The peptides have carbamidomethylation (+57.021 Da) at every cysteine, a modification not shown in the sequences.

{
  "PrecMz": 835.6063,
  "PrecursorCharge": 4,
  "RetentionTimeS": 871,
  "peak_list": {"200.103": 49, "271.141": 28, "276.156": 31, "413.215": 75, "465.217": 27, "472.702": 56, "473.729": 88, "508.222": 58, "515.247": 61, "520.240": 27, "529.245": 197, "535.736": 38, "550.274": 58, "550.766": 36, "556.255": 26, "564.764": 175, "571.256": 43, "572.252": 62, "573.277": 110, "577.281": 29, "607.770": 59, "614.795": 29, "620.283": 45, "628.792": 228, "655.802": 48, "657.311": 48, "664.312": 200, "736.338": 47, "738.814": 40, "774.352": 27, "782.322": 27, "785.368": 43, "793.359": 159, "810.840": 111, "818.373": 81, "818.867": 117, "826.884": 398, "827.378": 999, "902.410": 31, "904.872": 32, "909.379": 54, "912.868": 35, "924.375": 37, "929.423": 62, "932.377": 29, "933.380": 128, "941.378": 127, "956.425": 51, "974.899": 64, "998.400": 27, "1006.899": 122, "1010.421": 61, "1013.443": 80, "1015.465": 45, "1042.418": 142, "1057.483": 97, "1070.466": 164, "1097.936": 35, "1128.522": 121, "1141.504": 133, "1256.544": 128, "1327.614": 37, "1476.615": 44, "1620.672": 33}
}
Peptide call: LPGHHDQSGQAQAMGGM[+15.9949]GSGYDAGGYGGEHHEK (confidence 70%); alternatively LPGHHDQSGQAQAM[+15.9949]GGMGSGYDAGGYGGEHHEK (confidence 25%)
Protein: Dehydrin Rab18 (RAB18, P30185)
Species: Arabidopsis thaliana
Identified fragments for the first candidate:
| m/z | ion |
|---|---|
| 628.79 | b12^2 |
| 664.31 | b13^2 |
| 529.25 | b10^2 |
| 564.76 | b11^2 |
| 1070.47 | y10 |
| 793.36 | y7 |
| 1042.42 | y21^2 |
| 1141.50 | y11 |
| 933.38 | y28^3 |
| 941.38 | y19^2 |
| 1006.90 | y20^2 |
| 1128.52 | b11 |
| 810.84 | y16^2 |
| 1057.48 | b10 |
| 1013.44 | y9 |
| 413.22 | y3 |
| 974.90 | y20-CH4SO^2 |
| 929.42 | b9 |
| 1010.42 | y21-CH4SO^2 |
| 550.27 | y4 |
| 909.38 | y19-CH4SO^2 |
| 956.43 | y8 |
| 200.10 | internal QA |
| 655.80 | b13-NH3^2 |
| 657.31 | b6 |
| 736.34 | y6 |
| 620.28 | b12-NH3^2 |
| 1476.62 | y14 |
| 571.26 | y11^2 |
| 785.37 | b7 |
| 738.81 | y14^2 |
| 535.74 | y10^2 |
| 1327.61 | b13 |
| 912.87 | y18^2 |
| 1097.94 | y22-NH3^2 |
| 1620.67 | y16 |
| 276.16 | y2 |
| 932.38 | y19-H2O^2 |
| 271.14 | internal AQA |
| 782.32 | y15^2 |
| 520.24 | b10-H2O^2 |
| 465.22 | b9^2 |
| 556.26 | b11-NH3^2 |

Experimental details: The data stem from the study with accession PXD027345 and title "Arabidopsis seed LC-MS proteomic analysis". Sample from Arabidopsis thaliana. Experimental condition: strain: Columbia-0; material: germinating seeds; genotype: wild type; extract: total protein, chloroform/methanol precipitation, tryptic digest. The protein sample was treated with trypsin for digestion. The instrument was Q Exactive HF, and the fragmentation method was HCD.